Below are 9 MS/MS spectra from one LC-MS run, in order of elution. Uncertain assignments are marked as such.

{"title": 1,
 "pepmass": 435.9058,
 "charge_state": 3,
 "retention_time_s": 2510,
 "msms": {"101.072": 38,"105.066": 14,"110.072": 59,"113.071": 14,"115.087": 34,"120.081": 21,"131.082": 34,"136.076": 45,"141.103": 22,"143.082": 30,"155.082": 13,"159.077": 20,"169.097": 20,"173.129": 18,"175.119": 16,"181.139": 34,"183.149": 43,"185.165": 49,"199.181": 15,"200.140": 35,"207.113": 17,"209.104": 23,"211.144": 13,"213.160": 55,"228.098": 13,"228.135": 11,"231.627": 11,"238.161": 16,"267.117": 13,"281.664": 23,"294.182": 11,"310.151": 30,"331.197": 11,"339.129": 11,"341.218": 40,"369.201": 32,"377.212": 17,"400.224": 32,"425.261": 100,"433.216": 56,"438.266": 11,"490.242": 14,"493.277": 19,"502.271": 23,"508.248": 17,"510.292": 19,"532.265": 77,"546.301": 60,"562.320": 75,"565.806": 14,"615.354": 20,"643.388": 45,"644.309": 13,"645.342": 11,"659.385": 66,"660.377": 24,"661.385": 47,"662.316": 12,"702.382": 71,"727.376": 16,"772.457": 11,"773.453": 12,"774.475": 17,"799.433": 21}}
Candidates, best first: not identified

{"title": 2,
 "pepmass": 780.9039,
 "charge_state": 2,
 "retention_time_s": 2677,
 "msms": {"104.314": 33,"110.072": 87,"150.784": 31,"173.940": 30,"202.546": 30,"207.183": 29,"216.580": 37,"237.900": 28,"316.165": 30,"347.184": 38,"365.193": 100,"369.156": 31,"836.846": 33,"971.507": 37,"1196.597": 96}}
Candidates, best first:
#1 HLNINNMPVYAFK | 0.60
Peak identities: 110.072 is immonium H | 347.184 is b3-H2O | 365.193 is b3 | 1196.597 is b10

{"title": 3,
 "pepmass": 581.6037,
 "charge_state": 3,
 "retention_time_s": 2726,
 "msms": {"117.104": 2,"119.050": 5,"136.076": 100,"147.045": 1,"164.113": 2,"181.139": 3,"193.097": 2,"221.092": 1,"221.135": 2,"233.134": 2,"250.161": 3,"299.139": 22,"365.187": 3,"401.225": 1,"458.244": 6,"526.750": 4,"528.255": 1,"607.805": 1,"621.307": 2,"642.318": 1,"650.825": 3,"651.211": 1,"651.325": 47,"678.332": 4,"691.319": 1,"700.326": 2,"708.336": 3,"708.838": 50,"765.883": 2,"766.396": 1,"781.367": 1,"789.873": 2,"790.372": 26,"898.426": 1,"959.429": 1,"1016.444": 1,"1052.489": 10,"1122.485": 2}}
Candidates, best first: unassigned

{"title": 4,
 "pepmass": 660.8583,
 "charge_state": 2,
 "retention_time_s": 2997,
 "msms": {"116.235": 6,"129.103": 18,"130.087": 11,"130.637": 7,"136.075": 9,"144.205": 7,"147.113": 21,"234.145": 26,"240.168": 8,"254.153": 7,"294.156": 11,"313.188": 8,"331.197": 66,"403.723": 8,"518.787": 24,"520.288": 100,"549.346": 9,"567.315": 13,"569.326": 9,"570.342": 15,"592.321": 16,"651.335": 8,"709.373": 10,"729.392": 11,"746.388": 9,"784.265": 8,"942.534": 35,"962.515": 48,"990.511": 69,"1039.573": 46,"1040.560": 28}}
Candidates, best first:
#1 [Gln->pyro-Glu]-QAVPGRPGPFPSK | 0.99
Bonds covered: 6 of 12
Peak identities: 129.103 is y1-H2O | 130.087 is y1-NH3 | 147.113 is y1 | 234.145 is y2 | 254.153 is a3 | 313.188 is y3-H2O | 331.197 is y3 | 520.288 is y10++ | 592.321 is b6 | 729.392 is y7 | 746.388 is b8 | 962.515 is a10 | 990.511 is b10 | 1039.573 is y10

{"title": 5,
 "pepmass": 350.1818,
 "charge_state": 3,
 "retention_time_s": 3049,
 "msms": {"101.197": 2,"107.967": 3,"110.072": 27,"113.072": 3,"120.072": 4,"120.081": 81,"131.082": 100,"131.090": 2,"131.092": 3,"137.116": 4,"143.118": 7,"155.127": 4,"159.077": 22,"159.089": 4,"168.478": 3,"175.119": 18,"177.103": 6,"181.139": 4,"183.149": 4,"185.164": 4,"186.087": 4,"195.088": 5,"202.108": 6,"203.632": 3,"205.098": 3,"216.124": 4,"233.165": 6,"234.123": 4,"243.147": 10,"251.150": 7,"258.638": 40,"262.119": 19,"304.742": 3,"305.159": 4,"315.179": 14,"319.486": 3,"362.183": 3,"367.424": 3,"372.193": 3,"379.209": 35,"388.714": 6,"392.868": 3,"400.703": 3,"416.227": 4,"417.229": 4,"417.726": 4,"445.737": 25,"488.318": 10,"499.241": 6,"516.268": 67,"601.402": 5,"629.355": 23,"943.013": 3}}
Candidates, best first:
#1 SAGGFIHGFR | 0.99
Bonds covered: 7 of 9
Peak identities: 110.072 is immonium H | 120.081 is immonium F | 131.082 is a2 | 159.077 is b2 | 175.119 is y1 | 177.103 is internal GF-CO | 186.087 is internal AGG | 195.088 is internal HG | 205.098 is internal GF | 251.150 is internal IH | 258.638 is y4++ | 262.119 is internal GGF | 305.159 is y2-NH3 | 315.179 is y5++ | 362.183 is y3-NH3 | 379.209 is y3 | 388.714 is y6++ | 417.229 is y7++ | 445.737 is y8++ | 499.241 is y4-NH3 | 516.268 is y4 | 629.355 is y5

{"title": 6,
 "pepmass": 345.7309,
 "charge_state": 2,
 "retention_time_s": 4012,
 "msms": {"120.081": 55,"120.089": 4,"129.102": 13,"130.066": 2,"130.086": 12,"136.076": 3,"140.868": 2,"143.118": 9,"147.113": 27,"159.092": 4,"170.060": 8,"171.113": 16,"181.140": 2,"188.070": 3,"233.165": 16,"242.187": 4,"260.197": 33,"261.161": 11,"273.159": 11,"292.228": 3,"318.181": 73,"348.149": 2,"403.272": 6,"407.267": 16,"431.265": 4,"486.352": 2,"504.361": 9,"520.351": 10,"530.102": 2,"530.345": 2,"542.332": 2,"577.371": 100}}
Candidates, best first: unknown

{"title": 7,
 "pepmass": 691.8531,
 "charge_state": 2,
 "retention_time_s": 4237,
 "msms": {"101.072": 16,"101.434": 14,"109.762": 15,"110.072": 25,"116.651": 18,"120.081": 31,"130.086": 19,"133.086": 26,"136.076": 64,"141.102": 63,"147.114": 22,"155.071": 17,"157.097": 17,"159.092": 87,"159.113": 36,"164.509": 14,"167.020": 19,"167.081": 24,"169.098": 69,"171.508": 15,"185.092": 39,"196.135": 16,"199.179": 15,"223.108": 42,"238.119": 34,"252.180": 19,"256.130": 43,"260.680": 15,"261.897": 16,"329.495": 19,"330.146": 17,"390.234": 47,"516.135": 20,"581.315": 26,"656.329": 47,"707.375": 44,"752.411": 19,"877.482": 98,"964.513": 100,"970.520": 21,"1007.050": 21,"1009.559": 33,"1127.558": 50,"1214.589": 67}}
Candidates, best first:
#1 APSYSGLSMVSGVK | 0.99
Bonds covered: 8 of 13
Peak identities: 130.086 is y1-NH3 | 136.076 is immonium Y | 141.102 is a2 | 147.114 is y1 | 157.097 is internal GV | 167.081 is internal PS-H2O | 169.098 is b2 | 185.092 is internal PS | 238.119 is b3-H2O | 256.130 is b3 | 390.234 is y4 | 656.329 is y13++ | 707.375 is y7 | 877.482 is y9 | 964.513 is y10 | 1127.558 is y11 | 1214.589 is y12

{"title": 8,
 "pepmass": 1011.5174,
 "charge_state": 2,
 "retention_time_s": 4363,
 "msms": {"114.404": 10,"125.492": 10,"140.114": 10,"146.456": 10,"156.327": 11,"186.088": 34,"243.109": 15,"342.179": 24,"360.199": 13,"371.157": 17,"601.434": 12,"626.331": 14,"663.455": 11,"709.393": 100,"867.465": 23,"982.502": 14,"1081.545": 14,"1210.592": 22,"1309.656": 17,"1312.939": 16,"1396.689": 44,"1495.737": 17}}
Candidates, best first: none found

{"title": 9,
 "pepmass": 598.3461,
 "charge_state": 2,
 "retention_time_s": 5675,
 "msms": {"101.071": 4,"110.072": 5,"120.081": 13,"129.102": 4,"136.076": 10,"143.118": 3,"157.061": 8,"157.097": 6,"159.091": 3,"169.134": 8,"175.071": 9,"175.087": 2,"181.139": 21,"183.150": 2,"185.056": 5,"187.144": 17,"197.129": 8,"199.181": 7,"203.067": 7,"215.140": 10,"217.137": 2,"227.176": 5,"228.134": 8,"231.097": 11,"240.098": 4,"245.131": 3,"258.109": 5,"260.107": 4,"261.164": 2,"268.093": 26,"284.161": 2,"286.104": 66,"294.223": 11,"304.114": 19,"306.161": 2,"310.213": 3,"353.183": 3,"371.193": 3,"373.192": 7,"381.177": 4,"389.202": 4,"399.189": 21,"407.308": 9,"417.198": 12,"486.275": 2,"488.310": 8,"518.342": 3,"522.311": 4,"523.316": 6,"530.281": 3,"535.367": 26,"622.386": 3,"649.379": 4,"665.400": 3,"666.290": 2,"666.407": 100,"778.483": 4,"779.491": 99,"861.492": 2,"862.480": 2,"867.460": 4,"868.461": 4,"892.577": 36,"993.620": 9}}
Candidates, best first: no confident match

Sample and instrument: The analysed material came from Homo sapiens. The sample: strain: SNU-1; material: cells; health: stomach cancer; fraction: fraction 7. enzyme=trypsin. The spectra come from Q Exactive, and fragmentation was by HCD.